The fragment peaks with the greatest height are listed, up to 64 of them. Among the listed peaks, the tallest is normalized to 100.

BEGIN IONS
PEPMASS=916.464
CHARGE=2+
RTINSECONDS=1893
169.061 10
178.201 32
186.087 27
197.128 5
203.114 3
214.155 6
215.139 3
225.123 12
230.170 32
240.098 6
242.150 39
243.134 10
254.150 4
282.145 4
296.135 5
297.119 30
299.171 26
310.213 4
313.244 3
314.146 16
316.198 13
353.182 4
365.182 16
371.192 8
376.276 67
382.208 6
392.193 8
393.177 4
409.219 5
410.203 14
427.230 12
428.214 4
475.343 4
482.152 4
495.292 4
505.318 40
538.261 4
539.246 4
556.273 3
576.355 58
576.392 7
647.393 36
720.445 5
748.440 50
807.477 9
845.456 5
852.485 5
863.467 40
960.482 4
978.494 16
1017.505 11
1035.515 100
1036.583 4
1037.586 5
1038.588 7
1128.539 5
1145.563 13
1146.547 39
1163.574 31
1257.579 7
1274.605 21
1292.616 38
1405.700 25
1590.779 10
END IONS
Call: LQGQLEQGDDTAAEK(+229.16) (99%)
PTMs: a TMT 6/10/11-plex tag on K15
Intensity explained: 79%
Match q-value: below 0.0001
Source protein: ATP-binding cassette sub-family F member 1 (Abcf1, Q6P542)
Protein's organism: Mus musculus
Neutral mass: 1830.913 Da
Residues the ladder does not order: L1-Q2
Annotated peaks: 1035.515 is y8, 376.276 is y1, 576.355 is y3, 748.440 is y5, 505.318 is y2, 863.467 is y6, 242.150 is b2, 1146.547 is y9-NH3, 1292.616 is y10, 647.393 is y4, 230.170 is whole tag, 1163.574 is y9, 186.087 is int. QG, 299.171 is b3, 1405.700 is y11, 1274.605 is y10-H2O, 314.146 is int. QGQ, 978.494 is y7, 410.203 is b4-NH3, 1145.563 is y9-H2O, 225.123 is b2-NH3, 427.230 is b4, 1017.505 is y8-H2O, 243.134 is int. LE, 1590.779 is y13, 371.192 is int. QLE, 214.155 is a2, 409.219 is b4-H2O, 845.456 is y6-H2O, 282.145 is b3-NH3, 960.482 is y7-H2O, 428.214 is int. GQLE, 353.182 is int. QLE-H2O, 215.139 is int. LE-CO

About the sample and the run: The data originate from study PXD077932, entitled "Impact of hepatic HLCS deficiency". Taxonomy: Mus musculus. Sample details: run type: fraction series; material: liver; genotype: Hlcs floxed; time: 24 h fasted; tmt mix: eGFP-injected control and iCre-injected Hlcs liver knockout; fraction: 16. Enzyme used for proteolysis: trypsin. Which instrument and fragmentation? Orbitrap Fusion Lumos and HCD.